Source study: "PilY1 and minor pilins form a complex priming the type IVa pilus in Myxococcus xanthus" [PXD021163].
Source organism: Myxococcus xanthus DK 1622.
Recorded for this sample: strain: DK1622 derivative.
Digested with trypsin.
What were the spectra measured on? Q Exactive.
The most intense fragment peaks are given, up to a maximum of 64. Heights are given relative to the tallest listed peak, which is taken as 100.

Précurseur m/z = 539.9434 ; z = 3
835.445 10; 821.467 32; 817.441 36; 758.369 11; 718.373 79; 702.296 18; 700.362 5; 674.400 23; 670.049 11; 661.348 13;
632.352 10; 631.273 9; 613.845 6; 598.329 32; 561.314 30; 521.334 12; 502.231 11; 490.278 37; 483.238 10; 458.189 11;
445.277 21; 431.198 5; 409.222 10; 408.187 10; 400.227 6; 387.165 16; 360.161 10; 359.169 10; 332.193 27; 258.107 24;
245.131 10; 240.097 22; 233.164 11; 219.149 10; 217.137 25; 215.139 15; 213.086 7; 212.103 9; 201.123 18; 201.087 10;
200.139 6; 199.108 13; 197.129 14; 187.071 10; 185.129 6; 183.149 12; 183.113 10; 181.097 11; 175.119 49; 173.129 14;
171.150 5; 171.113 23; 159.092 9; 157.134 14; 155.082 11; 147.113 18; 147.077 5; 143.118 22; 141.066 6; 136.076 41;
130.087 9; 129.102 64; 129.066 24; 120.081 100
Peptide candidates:
  MIDAAEAVVGSEIGGAK - 0.99
Modifications: none; Monoisotopic mass: 1616.8080 Da; Intensity explained: 34%; Cleavages seen: 11 of 16; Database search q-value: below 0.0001; Measured neutral mass: 1616.808 Da; Residues whose order the peaks leave open: M1-I2, A7-V8, S11-E12, G14-A16
Annotated peaks: y1-H2O+ at 129.10; y1-NH3+ at 130.09; y1+ at 147.11; y2-H2O+ at 200.14; y2-NH3+ at 201.12; a2+ at 217.14; b2+ at 245.13; int. DAA at 258.11; y4+ at 332.19; b3+ at 360.16; y9++ at 409.22; b4+ at 431.20; y5+ at 445.28; b5+ at 502.23; b6+ at 631.27; y7+ at 661.35; y8-H2O+ at 700.36; y8+ at 718.37; y9+ at 817.44